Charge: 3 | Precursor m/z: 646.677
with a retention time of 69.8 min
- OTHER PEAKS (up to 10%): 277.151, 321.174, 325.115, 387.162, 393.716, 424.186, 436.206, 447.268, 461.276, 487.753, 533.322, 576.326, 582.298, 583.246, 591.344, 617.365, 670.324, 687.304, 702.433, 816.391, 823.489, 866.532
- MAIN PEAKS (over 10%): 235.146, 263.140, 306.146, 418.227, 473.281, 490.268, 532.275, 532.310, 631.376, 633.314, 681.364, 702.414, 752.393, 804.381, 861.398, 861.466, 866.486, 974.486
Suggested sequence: YVAAYLLAVLGGNTNP(ox)SAK
Estimated confidence: unlikely
Matched peaks: 418.227 is y4 | 861.398 is y9 | 681.364 is b6 | 235.146 is a2 | 804.381 is y8 | 263.140 is b2 | 974.486 is y10 | 306.146 is internal-AAY | 633.314 is y6 | 532.275 is y5 | 277.151 is internal-YL | 461.276 is internal-AYLL | 487.753 is y10++ | 387.162 is internal-GNTN

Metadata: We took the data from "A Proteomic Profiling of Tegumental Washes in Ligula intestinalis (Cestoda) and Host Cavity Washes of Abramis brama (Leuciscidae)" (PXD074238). Sample details: extract: PBS wash with protease inhibitors. Digest: trypsin. Acquired on timsTOF Pro.